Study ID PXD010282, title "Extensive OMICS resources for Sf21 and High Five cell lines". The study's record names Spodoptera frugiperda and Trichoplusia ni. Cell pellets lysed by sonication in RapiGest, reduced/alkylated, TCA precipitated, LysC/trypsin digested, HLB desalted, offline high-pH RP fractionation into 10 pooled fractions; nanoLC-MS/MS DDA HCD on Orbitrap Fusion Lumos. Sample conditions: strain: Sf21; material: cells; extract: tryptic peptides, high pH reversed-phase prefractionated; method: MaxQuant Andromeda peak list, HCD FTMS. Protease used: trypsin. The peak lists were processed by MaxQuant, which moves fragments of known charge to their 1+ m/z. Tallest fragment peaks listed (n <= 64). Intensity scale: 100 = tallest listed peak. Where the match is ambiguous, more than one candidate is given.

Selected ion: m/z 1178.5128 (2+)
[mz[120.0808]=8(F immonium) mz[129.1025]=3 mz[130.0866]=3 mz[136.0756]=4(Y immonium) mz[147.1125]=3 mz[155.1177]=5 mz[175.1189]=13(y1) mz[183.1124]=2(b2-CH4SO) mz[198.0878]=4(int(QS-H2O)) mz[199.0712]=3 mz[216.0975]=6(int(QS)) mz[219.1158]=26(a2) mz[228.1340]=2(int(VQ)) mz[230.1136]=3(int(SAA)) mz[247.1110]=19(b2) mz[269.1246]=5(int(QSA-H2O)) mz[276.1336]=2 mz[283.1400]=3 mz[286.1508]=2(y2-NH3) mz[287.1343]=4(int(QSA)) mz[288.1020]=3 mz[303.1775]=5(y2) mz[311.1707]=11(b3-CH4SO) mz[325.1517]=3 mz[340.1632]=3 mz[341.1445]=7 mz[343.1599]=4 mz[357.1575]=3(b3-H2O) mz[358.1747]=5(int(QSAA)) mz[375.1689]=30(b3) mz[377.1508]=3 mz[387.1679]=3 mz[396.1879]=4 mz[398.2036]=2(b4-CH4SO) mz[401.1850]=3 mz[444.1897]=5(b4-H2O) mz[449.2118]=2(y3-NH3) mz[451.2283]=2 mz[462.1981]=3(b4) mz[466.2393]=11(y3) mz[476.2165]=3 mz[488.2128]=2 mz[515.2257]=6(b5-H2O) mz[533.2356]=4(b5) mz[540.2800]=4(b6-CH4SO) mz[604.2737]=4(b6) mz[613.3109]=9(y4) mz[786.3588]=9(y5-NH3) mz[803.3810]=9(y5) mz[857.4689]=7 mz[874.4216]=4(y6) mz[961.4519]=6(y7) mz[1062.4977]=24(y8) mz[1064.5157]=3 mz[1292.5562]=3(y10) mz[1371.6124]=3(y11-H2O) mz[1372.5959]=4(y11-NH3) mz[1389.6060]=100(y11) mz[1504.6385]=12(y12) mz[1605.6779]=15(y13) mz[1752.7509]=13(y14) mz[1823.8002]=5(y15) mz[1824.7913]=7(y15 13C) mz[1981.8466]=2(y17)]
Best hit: M(ox)VQSAAFTDPDDTSAW(kyn)FYQR (prob. 0.90)
Formula: C103H146N26O36S; Matched intensity: 86%; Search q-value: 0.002; Neutral mass: 2355.011 Da; Order not shown by the fragments: M1-V2